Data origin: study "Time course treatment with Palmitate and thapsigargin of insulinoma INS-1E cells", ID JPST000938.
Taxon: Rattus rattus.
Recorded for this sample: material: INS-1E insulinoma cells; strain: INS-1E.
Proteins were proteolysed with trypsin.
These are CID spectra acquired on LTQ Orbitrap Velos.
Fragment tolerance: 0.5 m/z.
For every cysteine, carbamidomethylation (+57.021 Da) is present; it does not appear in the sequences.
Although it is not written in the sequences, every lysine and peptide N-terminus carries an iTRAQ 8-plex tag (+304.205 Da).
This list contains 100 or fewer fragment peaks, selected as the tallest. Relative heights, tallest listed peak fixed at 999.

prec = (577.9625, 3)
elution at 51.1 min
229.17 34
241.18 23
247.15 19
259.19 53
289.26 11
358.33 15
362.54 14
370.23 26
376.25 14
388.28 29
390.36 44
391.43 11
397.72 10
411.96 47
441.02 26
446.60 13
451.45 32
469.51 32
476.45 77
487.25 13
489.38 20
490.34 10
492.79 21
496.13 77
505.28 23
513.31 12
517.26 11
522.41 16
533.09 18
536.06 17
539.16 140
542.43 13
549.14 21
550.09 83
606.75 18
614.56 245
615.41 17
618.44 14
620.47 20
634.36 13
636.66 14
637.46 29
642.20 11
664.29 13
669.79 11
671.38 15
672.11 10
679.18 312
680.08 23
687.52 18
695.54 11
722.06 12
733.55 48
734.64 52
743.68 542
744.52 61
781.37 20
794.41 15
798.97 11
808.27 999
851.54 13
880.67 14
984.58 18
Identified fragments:
229.17  y_2-H2O
411.96  b_5++
476.45  b_6++
505.28  y_4
550.09  b_7++
614.56  b_8++
679.18  b_9++
743.68  b_10++
781.37  y_6
808.27  b_11++
Shortlist:
- HAPLVEFEEEEV (confidence 0.99)
Mods: only the fixed ones | Theoretical neutral mass: 1730.8670 Da | Intensity explained: 66% | Cleavages seen: 7 of 11 | Residues whose order the peaks leave open: H1-V5